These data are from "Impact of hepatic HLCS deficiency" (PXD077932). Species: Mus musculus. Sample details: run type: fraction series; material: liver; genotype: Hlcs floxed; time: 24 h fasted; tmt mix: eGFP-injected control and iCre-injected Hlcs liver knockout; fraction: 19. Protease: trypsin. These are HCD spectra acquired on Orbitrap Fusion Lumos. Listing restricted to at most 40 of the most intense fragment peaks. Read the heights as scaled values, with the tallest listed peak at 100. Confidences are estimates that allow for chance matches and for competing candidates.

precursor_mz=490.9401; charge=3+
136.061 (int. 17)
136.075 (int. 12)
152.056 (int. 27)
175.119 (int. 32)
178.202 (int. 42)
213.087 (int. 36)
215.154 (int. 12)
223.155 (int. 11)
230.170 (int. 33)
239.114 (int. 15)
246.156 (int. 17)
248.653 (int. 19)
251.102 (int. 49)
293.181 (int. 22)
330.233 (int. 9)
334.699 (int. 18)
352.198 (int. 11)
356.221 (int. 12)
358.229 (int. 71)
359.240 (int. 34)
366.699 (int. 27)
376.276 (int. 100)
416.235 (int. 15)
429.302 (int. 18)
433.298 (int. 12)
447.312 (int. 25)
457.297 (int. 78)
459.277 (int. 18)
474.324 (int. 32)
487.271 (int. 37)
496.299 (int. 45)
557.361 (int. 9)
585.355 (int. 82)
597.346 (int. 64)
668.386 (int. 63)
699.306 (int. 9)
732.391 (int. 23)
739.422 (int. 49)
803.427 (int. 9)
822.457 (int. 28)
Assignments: b3 (585.36), b2 (457.30), b1 (358.23), y5 (597.35), y6 (668.39), y7 (739.42), y4 (496.30), y3 (359.24), cleaved tag (230.17), y1 (175.12), y8-CH4SO (822.46), b4 (732.39), y4^2+ (248.65), y6^2+ (334.70), a2 (429.30), y2 (246.16), int. TH (239.11), int. THI (352.20), a1 (330.23), a3 (557.36), b5 (803.43)
Match: [TMT6plex]-QVQM[Oxidation]AATHIAR [0.99]
Modifications: a TMT 6/10/11-plex tag on the N-terminus and oxidation on M4 | Chemical formula: C59[13C]4H108N19[15N]O18S | Intensity explained: 59% | Bond coverage: 10 of 10 | Taxon: Mus musculus | Stretches of unproven order: none